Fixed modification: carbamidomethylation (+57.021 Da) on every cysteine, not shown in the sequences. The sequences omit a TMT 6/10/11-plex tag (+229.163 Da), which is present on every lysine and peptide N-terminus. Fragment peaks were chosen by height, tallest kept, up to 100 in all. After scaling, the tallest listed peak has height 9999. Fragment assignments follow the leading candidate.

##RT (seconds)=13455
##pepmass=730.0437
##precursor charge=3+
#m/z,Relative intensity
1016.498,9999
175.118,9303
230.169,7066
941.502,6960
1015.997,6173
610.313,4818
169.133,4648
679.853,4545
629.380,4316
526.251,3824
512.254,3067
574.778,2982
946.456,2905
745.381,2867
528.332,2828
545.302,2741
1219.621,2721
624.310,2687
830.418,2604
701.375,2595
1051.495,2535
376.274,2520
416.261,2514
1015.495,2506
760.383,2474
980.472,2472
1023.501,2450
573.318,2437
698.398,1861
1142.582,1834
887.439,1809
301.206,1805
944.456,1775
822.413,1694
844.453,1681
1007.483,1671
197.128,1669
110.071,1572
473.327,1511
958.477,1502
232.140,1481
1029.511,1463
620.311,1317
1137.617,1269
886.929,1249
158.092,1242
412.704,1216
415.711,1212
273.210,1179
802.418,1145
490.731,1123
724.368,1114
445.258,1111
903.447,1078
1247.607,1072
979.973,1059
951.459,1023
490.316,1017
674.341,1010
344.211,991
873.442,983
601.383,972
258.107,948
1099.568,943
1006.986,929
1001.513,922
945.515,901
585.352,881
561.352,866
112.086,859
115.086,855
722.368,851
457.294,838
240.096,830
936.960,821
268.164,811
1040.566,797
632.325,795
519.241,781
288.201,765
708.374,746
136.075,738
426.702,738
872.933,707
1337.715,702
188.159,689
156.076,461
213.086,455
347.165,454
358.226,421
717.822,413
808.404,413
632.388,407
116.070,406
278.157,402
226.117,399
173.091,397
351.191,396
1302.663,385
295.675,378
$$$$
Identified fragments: nothing assigned
Ranked matches: no confident match
Observed mass: 2187.109 Da

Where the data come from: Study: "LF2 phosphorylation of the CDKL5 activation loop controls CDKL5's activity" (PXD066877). Sample organism: Chlamydomonas reinhardtii. The protease used was trypsin. Which fragmentation method? HCD.